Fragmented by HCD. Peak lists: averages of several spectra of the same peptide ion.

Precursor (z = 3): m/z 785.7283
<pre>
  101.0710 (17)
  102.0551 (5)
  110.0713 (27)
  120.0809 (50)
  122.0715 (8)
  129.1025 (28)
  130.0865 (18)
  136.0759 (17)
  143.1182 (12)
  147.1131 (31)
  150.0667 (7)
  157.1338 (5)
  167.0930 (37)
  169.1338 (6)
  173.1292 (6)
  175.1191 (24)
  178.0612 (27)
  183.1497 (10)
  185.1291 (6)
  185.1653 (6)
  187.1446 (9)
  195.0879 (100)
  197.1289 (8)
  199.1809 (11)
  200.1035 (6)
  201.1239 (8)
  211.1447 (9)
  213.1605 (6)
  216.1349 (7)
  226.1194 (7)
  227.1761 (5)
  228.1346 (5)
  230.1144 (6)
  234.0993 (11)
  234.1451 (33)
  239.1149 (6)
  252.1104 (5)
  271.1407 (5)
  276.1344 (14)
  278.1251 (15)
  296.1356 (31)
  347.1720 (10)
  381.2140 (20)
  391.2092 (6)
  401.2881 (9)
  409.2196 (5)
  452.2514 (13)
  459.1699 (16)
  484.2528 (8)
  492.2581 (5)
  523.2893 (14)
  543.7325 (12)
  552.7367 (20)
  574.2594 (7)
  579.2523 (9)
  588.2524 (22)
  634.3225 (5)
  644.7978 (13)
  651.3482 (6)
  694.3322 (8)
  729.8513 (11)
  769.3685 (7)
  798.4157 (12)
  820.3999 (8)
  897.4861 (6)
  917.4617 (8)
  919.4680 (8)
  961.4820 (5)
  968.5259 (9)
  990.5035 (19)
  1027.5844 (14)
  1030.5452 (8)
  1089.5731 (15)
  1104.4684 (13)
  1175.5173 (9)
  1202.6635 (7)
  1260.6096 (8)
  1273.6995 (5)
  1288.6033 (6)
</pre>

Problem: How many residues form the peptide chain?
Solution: Length: 22 residues.

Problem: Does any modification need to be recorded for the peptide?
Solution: Yes, the peptide carries a sodium ion in place of a proton on D10.

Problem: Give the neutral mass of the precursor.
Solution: Result 2354.163 Da; calc: (m/z − 1.00728) × 3.

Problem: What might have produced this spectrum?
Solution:
  GHTLTQSQNDALVAVFQAAFSK + a sodium ion in place of a proton (+21.982 Da) (site open) (0.99)

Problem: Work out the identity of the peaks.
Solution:
- 101.0710: imm Q
- 110.0713: imm H
- 120.0809: imm F
- 129.1025: y1-H2O+
- 130.0865: y1-NH3+
- 147.1131: y1+
- 157.1338: internal AL-CO
- 167.0930: a2+
- 185.1291: internal AL
- 185.1653: internal LV-CO
- 195.0879: b2+
- 200.1035: internal QA
- 213.1605: internal LV
- 216.1349: y2-H2O+
- 230.1144: internal TQ
- 234.1451: y2+
- 239.1149: internal HT
- 271.1407: internal QAA
- 276.1344: internal FQ
- 278.1251: b3-H2O+
- 296.1356: b3+
- 347.1720: internal FQA
- 381.2140: y3+
- 391.2092: b4-H2O+
- 409.2196: b4+
- 452.2514: y4+
- 492.2581: b5-H2O+
- 523.2893: y5+
- 543.7325: b10-H2O++
- 552.7367: b10++
- 579.2523: b11-H2O++
- 588.2524: b11++
- 634.3225: y6-NH3+
- 644.7978: b12++
- 651.3482: y6+
- 694.3322: b13++
- 729.8513: b14++
- 798.4157: y7+
- 897.4861: y8+
- 968.5259: y9+
- 1104.4684: b10+
- 1175.5173: b11+
- 1260.6096: a12+
- 1288.6033: b12+

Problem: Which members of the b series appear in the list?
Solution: b2, b3, b4, b10, b11, b12, b13 and b14.

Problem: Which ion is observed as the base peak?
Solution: The ion at m/z 195.0879 is b2+, corresponding to the first 2 residues (GH), charge 1+.

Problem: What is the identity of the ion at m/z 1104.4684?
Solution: The ion b10+ accounts for m/z 1104.4684: the first 10 residues (GHTLTQSQND), charge 1+.

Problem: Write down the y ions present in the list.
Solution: y1, y2, y3, y4, y5, y6, y7, y8 and y9.